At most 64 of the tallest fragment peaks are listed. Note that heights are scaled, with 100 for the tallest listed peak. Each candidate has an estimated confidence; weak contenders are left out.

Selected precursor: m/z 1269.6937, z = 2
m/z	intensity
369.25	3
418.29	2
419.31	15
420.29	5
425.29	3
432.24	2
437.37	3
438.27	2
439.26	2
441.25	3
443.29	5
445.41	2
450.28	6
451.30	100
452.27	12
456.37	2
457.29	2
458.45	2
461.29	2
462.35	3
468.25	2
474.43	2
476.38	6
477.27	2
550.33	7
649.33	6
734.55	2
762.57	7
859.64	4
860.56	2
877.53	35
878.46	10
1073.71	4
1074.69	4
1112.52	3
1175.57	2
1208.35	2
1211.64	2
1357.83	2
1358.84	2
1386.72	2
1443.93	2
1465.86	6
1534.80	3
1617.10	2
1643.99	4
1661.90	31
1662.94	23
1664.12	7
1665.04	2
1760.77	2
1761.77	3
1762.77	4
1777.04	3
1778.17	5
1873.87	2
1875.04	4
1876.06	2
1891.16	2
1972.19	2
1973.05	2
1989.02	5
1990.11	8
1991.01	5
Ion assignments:
| m/z | ion |
|---|---|
| 451.30 | y1 +K(+304.21) |
| 550.33 | y2 +V |
| 1465.86 | y10 |
| 1777.04 | y13 +DPV |
| 419.31 | b1 +(+304.21)-N |
| 649.33 | b3 +TE |
| 762.57 | b4 +L |
| 1073.71 | b7 +DPV |
| 1760.77 | b13 |
| 1989.02 | b15 +LD |
| 1386.72 | b10-H2O |
| 734.55 | a4 |
| 877.53 | b5 or y5 |
| 1661.90 | y12 or b12 |
| 420.29 | b1 M+1 |
| 452.27 | y1 M+1 |
| 1074.69 | b7 M+1 |
Proposed peptide: (+304.21)-NTELDPVTTEEQVLDVK(+304.21), 99%
Theoretical neutral mass: 2537.3686 Da; Matched intensity: 60%; Backbone bonds with an ion: 7 of 16; Observed mass: 2537.373 Da; Order not shown by the fragments: T2-E3, D5-V7, T8-V13, L14-D15

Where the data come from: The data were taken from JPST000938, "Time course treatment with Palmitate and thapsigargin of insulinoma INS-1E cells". Derived from Rattus rattus. Conditions of this sample: material: INS-1E insulinoma cells; strain: INS-1E. The sample was digested using trypsin. MS2 spectra: CID, acquired on LTQ Orbitrap Velos. The fragment scans are low resolution (about ±0.5 m/z).